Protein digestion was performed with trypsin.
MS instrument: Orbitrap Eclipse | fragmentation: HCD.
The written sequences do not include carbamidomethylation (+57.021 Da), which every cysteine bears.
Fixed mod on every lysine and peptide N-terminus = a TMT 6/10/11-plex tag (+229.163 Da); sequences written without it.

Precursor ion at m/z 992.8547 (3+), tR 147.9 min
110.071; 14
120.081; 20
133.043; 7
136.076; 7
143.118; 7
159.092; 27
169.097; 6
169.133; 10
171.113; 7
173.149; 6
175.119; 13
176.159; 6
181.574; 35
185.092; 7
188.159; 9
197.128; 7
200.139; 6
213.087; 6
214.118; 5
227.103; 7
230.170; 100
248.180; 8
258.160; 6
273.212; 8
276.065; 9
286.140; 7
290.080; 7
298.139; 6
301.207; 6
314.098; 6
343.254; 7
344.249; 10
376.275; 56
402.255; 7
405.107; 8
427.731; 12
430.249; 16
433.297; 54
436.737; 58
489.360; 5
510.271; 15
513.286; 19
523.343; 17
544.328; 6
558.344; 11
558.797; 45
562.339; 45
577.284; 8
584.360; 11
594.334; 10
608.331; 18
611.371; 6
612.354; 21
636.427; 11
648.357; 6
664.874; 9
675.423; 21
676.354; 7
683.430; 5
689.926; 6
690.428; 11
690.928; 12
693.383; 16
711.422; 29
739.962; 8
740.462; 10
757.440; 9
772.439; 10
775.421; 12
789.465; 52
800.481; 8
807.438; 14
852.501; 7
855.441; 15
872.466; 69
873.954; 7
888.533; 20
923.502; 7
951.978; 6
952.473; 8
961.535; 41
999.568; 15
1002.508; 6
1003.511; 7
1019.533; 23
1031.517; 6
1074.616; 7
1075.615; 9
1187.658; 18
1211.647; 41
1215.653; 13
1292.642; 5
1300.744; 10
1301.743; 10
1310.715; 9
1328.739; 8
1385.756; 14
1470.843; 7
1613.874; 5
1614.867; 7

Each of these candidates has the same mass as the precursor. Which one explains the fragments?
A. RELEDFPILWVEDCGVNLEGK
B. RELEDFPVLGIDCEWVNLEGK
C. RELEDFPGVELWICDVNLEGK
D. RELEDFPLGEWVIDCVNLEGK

Answer B: RELEDFPVLGIDCEWVNLEGK. b and y ions matched: 13 for A, 23 for B, 13 for C and 13 for D.

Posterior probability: 99%
Marked peaks:
376.28,y1 +K
433.30,y2 +G
562.34,y3 +E
675.42,y4 +L
789.47,y5 +N
888.53,y6 +V
1074.62,y7 +W
258.16,b2²⁺ +RE
757.44,b4 +LE
872.47,b5 +D
436.74,b5²⁺
1019.53,b6 +F
510.27,b6²⁺
558.80,b7²⁺ +P
1215.65,b8 +V
608.33,b8²⁺
1328.74,b9 +L
664.87,b9²⁺
1385.76,b10 +G
693.38,b10²⁺
1613.87,b12 +ID
807.44,b12²⁺
951.98,b14²⁺ +CE
544.33,y3-H2O
772.44,y5-NH3
611.37,b3-NH3
855.44,b5-NH3
427.73,b5-H2O²⁺
1002.51,b6-NH3
1292.64,b20-NH3²⁺
1187.66,a8
1300.74,a9
143.12,LG-CO internal
169.13,PV-CO internal
171.11,LG internal
197.13,PV internal
214.12,VN internal
276.07,DC internal
286.14,GID internal
290.08,CE internal
405.11,DCE internal
120.08,immonium F
133.04,immonium C(cam)
159.09,immonium W
230.17,cleaved tag
952.47,b14²⁺ isotope
1003.51,b6-NH3 isotope
1301.74,a9 isotope
1614.87,b12 isotope